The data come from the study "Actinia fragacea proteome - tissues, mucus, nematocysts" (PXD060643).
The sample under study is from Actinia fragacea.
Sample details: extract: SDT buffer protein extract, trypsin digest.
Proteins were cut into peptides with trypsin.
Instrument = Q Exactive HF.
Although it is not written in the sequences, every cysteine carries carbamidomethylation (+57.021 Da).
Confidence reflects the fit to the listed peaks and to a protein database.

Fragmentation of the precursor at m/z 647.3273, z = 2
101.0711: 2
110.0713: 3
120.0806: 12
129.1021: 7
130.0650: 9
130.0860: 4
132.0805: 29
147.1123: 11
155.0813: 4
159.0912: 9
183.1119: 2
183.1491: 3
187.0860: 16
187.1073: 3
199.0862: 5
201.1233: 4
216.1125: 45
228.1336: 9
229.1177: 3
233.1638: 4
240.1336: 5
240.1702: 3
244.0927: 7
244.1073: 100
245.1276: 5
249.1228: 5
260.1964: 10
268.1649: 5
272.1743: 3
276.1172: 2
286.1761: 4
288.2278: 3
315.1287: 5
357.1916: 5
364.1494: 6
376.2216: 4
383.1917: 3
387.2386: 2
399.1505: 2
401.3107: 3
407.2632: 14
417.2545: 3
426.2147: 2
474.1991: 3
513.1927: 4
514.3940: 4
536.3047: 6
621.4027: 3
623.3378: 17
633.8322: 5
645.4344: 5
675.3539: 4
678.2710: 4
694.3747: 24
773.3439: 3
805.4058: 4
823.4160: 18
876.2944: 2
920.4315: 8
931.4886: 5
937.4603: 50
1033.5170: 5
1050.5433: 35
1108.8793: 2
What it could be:
  GWLNEASEFLK: 99%
Modified residues: none
Elemental formula: C60H88N14O18
Calculated monoisotopic mass: 1292.6401 Da
Mass error: -0.0 ppm
Share of listed intensity explained: 69%
Backbone bonds with an ion: 9 of 10
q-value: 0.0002
Order not fixed by the main ion series: G1-W2
Peak assignments:
120.0806,imm F
129.1021,y1-18
130.0860,y1-17
147.1123,y1
159.0912,imm W
216.1125,a2
228.1336,int. LN
244.0927,int. NE
244.1073,b2
260.1964,y2
315.1287,int. NEA
357.1916,b3
364.1494,int. SEF
407.2632,y3
536.3047,y4
623.3378,y5
694.3747,y6
805.4058,y7-18
823.4160,y7
920.4315,y8-17
937.4603,y8
1033.5170,y9-17
1050.5433,y9